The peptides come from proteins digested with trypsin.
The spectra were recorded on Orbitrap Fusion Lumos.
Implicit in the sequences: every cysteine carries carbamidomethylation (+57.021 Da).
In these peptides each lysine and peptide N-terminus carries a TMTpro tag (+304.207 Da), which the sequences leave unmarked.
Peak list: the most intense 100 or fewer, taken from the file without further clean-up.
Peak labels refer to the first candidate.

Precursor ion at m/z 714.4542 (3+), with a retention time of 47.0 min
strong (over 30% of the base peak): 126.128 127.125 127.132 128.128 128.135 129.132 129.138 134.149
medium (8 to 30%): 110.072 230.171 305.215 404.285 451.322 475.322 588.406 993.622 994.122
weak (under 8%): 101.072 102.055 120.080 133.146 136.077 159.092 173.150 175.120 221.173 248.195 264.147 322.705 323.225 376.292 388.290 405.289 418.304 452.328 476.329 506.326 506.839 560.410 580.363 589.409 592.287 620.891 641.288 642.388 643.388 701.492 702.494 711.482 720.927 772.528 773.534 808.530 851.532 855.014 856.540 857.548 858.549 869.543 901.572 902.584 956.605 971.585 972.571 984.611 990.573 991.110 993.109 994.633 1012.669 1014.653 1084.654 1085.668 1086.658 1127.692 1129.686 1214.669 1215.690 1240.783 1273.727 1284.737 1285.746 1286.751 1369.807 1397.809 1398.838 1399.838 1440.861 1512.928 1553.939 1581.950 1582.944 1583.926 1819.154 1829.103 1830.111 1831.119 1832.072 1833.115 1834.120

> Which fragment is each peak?
- 129.132: reporter
- 126.128: reporter
- 127.125: reporter
- 128.128: reporter
- 127.132: reporter
- 129.138: reporter
- 128.135: reporter
- 134.149: reporter
- 404.285: b1
- 475.322: b2
- 588.406: b3
- 451.322: y1
- 305.215: cleaved tag
- 701.492: b4
- 376.292: a1
- 901.572: b6
- 772.528: b5
- 1129.686: b8
- 506.839: y3++
- 580.363: y2
- 1440.861: y7
- 1012.669: y3
- 133.146: reporter
- 405.289: b1 13C
- 560.410: a3
- 620.891: y5++
- 869.543: y10++
- 1240.783: y5
- 773.534: b5 13C
- 589.409: b3 13C
- 1127.692: y4
- 1553.939: y8
- 702.494: b4 13C
- 1014.653: b7
- 102.055: imm. E
- 476.329: b2 13C
- 452.328: y1 13C
- 720.927: y7++

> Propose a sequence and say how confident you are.
VAILAELDKEK
Certainty: 99%

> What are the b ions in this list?
b1, b2, b3, b4, b5, b6, b7 and b8.

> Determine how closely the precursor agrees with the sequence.
The expected m/z is 714.4502, making the error +5.5 ppm.

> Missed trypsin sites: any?
1 missed, following K9.

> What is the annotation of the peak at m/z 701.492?
m/z 701.492: b4, the first 4 residues (VAIL), charge 1+.